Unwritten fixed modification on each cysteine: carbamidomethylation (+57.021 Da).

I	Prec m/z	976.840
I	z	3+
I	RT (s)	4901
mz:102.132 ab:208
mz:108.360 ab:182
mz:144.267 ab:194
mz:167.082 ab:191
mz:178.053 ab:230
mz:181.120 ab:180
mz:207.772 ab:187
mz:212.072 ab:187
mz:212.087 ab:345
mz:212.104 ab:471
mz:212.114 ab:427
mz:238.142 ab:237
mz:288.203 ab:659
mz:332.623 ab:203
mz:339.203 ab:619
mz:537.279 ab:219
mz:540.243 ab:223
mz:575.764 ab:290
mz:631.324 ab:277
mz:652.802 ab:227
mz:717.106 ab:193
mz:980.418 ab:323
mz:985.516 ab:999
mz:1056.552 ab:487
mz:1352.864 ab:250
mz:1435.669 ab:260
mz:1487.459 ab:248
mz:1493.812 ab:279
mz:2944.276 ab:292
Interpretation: VN(-17.03)HM(+15.99)PSTVDVATALPLQVAPSAVPMDLR (0.35)
Peak labels: y2 = 288.203, internal-PLQ = 339.203, b10²⁺ = 540.243, b11²⁺ = 575.764, y5 = 631.324, b13-H2O²⁺ = 652.802, b9 = 980.418, y9 = 985.516, y10 = 1056.552, y14 = 1493.812

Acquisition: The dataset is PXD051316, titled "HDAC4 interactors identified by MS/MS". Species sampled: Homo sapiens. Lysates of SK-LMS-1 cells expressing HDAC4-GFP pulled down with GFP-Trap magnetic agarose, eluted in Laemmli buffer, SDS-PAGE, in-gel trypsin digestion, nano UHPLC-MS/MS Top20 DDA, MaxQuant search. The sample: strain: SK-LMS-1; material: cell lysate; genotype: HDAC4-GFP expression; treatment: HDAC4-GFP pull-down (GFP-Trap beads); extract: immunoprecipitate, in-gel trypsin digest; method: nano LC-MS/MS, Top20 data-dependent acquisition. For digestion, trypsin was used. Frag. method: HCD.